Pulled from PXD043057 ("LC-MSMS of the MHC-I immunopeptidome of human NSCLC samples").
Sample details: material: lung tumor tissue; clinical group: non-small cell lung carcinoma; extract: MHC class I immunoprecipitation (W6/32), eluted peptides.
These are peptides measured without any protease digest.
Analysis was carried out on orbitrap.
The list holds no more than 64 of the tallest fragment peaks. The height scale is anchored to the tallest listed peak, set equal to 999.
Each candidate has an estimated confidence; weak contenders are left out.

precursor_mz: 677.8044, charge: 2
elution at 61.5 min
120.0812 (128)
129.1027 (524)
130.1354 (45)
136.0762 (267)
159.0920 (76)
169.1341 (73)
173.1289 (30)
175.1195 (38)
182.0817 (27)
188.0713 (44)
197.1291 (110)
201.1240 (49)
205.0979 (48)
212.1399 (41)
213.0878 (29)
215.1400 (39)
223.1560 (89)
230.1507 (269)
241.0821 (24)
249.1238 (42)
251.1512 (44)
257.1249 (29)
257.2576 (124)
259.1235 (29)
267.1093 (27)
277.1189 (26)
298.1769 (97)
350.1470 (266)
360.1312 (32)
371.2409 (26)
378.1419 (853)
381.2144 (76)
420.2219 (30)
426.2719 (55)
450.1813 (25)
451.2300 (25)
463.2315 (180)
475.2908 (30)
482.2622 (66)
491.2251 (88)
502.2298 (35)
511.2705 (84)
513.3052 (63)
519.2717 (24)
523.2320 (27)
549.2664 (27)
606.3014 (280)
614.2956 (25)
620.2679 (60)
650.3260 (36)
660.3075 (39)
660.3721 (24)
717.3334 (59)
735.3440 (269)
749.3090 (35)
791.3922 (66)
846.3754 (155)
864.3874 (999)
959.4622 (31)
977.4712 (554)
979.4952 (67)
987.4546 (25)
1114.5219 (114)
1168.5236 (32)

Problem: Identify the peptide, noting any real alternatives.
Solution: [-17.0265]-QEHIEESRTGW
Confidence: 99%
Other possibilities: none found

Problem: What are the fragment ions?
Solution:
159.09 Imm-W
205.10 y1
213.09 a2
223.16 internal HI-CO
241.08 b2
251.15 internal HI
267.11 internal EH
350.15 a3
360.13 b3-H2O
378.14 b3
463.23 a4
491.23 b4
502.23 internal EESR
519.27 y4
606.30 y5
620.27 b5
717.33 y6-H2O
735.34 y6
749.31 b6
846.38 y7-H2O
864.39 y7
959.46 y8-H2O
977.47 y8
1114.52 y9